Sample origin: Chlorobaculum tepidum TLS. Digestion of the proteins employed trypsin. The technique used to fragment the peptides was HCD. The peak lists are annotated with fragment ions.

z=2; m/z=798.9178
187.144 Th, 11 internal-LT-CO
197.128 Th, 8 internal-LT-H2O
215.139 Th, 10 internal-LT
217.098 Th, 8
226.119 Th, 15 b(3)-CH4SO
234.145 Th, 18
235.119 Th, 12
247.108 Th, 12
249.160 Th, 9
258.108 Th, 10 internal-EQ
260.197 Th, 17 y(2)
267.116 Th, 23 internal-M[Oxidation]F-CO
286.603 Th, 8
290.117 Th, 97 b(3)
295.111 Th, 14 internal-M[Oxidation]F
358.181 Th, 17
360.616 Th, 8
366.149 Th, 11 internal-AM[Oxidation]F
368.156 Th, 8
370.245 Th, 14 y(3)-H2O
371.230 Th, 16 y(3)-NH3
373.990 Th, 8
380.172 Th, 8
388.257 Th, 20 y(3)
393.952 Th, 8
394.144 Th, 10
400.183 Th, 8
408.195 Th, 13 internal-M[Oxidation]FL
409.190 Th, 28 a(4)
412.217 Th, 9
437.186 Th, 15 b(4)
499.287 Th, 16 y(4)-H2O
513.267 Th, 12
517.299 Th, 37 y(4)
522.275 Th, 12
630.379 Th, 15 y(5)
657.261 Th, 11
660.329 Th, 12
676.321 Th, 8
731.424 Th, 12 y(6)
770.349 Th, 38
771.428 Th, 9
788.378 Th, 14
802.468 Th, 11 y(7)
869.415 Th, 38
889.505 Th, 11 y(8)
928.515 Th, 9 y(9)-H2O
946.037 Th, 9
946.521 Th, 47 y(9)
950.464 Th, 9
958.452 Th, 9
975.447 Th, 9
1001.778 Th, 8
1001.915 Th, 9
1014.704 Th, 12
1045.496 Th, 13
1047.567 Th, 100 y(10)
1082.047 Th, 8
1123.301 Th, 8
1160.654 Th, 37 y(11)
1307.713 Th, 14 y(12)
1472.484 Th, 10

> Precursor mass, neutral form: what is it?
With 1.00728 as the proton mass, (m/z − 1.00728) × 2 = 1595.821 Da.

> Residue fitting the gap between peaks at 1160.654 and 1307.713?
The residue mass of phenylalanine (F) is 147.068, which matches the gap of 147.059.

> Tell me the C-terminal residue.
Lysine, written K.

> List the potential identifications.
#1 AAM[Oxidation]FLTGSATIEQLK (99%)

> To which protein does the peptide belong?
Isopentenyl-diphosphate delta-isomerase (fni, Q8KFR5), residues 335 to 349.

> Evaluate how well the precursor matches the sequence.
Since the calculated m/z is 798.9187, the error works out to -1.2 ppm.

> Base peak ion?
The peak at m/z 1047.567 is assigned to y(10), which represents the last 10 residues (TGSATIEQLK), charge 1+.